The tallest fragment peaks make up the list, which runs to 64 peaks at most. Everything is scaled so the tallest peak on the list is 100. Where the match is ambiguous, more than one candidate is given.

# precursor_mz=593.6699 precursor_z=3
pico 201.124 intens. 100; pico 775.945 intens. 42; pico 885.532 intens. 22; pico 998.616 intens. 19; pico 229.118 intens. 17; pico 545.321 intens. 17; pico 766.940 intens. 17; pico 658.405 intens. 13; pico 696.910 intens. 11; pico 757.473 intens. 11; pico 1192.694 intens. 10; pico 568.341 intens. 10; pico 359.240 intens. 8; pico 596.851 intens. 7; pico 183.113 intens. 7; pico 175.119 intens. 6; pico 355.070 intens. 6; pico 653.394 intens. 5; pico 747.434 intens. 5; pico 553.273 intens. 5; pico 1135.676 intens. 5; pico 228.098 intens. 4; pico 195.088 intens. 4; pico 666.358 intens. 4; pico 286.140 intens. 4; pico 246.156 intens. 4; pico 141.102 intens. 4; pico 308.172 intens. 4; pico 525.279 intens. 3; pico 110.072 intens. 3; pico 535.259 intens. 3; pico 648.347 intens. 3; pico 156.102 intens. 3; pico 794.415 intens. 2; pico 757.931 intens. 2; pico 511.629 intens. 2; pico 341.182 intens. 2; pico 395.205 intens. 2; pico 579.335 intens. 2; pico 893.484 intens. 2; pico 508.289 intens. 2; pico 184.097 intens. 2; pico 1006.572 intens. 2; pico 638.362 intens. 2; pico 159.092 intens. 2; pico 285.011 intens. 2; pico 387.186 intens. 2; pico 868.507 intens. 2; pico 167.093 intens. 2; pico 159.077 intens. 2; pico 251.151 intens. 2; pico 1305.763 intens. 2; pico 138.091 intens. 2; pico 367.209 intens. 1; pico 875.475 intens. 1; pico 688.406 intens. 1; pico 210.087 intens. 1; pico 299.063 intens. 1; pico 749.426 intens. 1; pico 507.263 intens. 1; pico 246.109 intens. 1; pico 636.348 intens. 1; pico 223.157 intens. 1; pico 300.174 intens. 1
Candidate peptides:
  DLGTSLGHLQVLWLAR, 0.99
Chemical formula: C81H131N23O22; Calculated monoisotopic mass: 1777.9839 Da; Share of listed intensity explained: 83%; Bond coverage: 14 of 15; Species: Homo sapiens
Peak annotations: 110.072 = Imm-H | 159.077 = int. GT | 159.092 = Imm-W | 167.093 = int. GH-CO | 175.119 = y1 | 195.088 = int. GH | 201.124 = a2 | 223.157 = int. HL-CO | 228.098 = int. GTS-H2O | 229.118 = b2 | 246.109 = int. GTS | 246.156 = y2 | 251.151 = int. HL | 286.140 = b3 | 308.172 = int. LGH | 359.240 = y3 | 387.186 = b4 | 395.205 = int. SLGH | 545.321 = y4 | 568.341 = y9^2 | 596.851 = y10^2 | 653.394 = y11^2 | 658.405 = y5 | 696.910 = y12^2 | 747.434 = y13^2 | 757.473 = y6 | 766.940 = y14-H2O^2 | 775.945 = y14^2 | 868.507 = y7-NH3 | 885.532 = y7 | 998.616 = y8 | 1135.676 = y9 | 1192.694 = y10

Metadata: Organism of origin: Homo sapiens. Digestion was done with trypsin. The spectra were recorded with HCD fragmentation.